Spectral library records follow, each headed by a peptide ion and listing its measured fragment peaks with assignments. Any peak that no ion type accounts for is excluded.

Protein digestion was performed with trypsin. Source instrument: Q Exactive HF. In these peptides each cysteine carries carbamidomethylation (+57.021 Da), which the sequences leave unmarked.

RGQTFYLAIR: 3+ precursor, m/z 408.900
120.081 (956) = imm(F)
136.076 (1000) = imm(Y)
157.133 (93) = int LA-CO
175.119 (298) = y1
185.129 (61) = int LA
213.118 (50) = b4-H2O^2
214.129 (62) = b2
271.177 (68) = y2-NH3
288.203 (81) = y2
314.197 (35) = a3
342.187 (84) = b3
359.240 (385) = y3
415.243 (148) = a4
425.228 (127) = b4-H2O
443.238 (402) = b4
472.324 (415) = y4
562.308 (190) = a5
590.306 (243) = b5
635.386 (490) = y5
753.370 (140) = b6
Certainty: very strong, 99%

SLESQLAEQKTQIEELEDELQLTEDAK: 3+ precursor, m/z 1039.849
129.102 (399) = y1-H2O
147.113 (277) = y1
173.128 (1000) = a2
201.123 (748) = b2
216.097 (214) = int SQ
218.150 (354) = y2
242.151 (217) = int QL
243.134 (288) = int LE
330.168 (410) = b3
333.178 (353) = y3
462.222 (300) = y4
527.244 (237) = b5-H2O
545.258 (227) = b5
563.269 (753) = y5
658.342 (335) = b6
676.356 (687) = y6
787.387 (330) = y7-NH3
804.407 (444) = y7
840.413 (243) = b8-H2O
858.432 (234) = b8
917.495 (418) = y8
986.477 (258) = b9
1046.545 (431) = y9
1161.552 (789) = y10
1290.610 (759) = y11
1403.678 (338) = y12
1661.762 (282) = y14
Certainty: very strong, 99%